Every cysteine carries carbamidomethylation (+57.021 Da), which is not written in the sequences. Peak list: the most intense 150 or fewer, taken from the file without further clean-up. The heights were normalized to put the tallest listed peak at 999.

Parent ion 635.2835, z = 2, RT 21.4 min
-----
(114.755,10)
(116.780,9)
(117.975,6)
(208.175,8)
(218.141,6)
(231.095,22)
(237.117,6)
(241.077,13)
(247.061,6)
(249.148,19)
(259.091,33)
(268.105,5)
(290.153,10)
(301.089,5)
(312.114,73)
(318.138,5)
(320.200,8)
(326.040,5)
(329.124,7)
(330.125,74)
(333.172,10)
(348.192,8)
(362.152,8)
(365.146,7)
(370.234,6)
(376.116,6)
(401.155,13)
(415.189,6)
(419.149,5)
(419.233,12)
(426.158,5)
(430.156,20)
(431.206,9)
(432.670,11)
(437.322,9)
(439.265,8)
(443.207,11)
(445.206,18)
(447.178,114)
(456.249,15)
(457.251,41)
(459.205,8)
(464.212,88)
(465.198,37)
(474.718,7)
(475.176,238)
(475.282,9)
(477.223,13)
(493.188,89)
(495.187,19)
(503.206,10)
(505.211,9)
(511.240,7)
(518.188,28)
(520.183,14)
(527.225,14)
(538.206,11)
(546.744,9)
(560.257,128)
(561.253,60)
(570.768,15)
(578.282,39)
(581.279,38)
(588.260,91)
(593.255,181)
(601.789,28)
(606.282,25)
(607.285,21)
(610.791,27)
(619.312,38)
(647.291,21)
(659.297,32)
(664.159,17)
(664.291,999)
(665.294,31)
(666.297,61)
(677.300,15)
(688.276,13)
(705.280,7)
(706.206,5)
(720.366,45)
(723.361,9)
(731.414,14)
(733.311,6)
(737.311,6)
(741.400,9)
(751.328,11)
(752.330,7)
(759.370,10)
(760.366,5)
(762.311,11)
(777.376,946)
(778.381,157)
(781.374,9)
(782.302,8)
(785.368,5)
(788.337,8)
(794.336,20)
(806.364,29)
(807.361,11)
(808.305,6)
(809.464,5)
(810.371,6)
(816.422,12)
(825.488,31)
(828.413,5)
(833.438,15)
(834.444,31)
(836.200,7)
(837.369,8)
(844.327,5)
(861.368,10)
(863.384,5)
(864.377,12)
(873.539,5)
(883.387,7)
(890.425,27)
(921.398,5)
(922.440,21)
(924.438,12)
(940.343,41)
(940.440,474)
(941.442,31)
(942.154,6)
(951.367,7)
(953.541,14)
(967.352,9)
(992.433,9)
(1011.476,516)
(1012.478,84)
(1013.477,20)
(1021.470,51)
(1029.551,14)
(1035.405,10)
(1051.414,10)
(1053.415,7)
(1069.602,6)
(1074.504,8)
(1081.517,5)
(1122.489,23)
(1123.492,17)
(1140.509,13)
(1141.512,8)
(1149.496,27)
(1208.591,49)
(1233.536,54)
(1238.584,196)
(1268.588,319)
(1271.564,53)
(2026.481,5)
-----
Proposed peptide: EEAYIAEMDAK - 0.99
Modifications: none | Calculated mass: 1268.5595 Da | Error: -5.5 ppm | Intensity explained: 66% | Bonds covered: 8 of 10 | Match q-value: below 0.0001 | From protein: ATP citrate synthase (PDIGIT_LOCUS505, A0A9W4XGA8) | Species: Periconia digitata | Measured neutral mass: 1268.552 Da | Order not fixed by the main ion series: D9-K11
Labelled peaks:
  231.095 a2
  241.077 b2-18
  259.091 b2
  312.114 b3-18
  330.125 b3
  333.172 y3
  348.192 int AYI
  376.116 int EMD
  445.206 int IAEM
  464.212 y4
  465.198 a4
  475.176 b4-18
  493.188 b4
  570.768 y10^2+
  578.282 a5
  588.260 b5-18
  593.255 y5
  606.282 b5
  659.297 b6-18
  664.291 y6
  665.294 y6 isotope
  677.300 b6
  759.370 y7-18
  777.376 y7
  778.381 y7 isotope
  788.337 b7-18
  806.364 b7
  807.361 b7 isotope
  922.440 y8-18
  940.440 y8
  941.442 y8 isotope
  1011.476 y9
  1012.478 y9 isotope
  1013.477 y9 2nd isotope
  1122.489 y10-18
  1123.492 y10-18 isotope
  1140.509 y10
  1141.512 y10 isotope

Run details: Organism: Periconia digitata. The sample was digested using trypsin. Acquisition instrument: timsTOF Pro.